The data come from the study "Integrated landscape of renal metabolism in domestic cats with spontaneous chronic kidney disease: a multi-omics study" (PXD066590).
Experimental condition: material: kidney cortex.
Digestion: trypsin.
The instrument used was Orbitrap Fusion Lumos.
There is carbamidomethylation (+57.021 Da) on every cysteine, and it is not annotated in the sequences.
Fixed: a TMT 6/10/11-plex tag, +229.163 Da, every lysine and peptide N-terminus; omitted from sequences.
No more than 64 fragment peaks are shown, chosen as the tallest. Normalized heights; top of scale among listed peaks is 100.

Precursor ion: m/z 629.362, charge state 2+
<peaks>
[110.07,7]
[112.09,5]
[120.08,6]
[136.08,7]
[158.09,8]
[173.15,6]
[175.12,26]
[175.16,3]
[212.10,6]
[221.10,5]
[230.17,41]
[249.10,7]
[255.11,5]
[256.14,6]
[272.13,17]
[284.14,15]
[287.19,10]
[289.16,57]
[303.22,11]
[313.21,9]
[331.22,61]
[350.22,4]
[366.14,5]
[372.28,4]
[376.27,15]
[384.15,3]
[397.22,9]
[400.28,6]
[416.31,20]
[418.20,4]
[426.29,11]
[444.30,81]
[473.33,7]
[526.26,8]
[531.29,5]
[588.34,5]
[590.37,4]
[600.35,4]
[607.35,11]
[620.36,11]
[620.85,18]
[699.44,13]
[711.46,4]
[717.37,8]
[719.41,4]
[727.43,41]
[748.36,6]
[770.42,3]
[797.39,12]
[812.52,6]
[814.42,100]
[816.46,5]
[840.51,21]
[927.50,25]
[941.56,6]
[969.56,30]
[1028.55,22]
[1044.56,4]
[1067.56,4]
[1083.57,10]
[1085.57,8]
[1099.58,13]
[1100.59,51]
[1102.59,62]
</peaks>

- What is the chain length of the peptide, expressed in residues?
  It contains 8 residues.

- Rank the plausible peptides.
  TIPWLENR [99%]

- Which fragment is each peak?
  - imm R-NH3, 112.09
- y1-NH3, 158.09
- y1, 175.12
- whole tag, 230.17
- int(PW-CO), 256.14
- y2-NH3, 272.13
- int(PW), 284.14
- y2, 289.16
- a1, 303.22
- b1, 331.22
- int(IPW), 397.22
- a2, 416.31
- y3, 418.20
- b2-H2O, 426.29
- b2, 444.30
- int(PWLE), 526.26
- y4, 531.29
- prec-H2O^2+, 620.36
- prec-NH3^2+, 620.85
- a4, 699.44
- y5, 717.37
- b4, 727.43
- y6-NH3, 797.39
- a5, 812.52
- y6, 814.42
- b5, 840.51
- y7, 927.50
- a6, 941.56
- b6, 969.56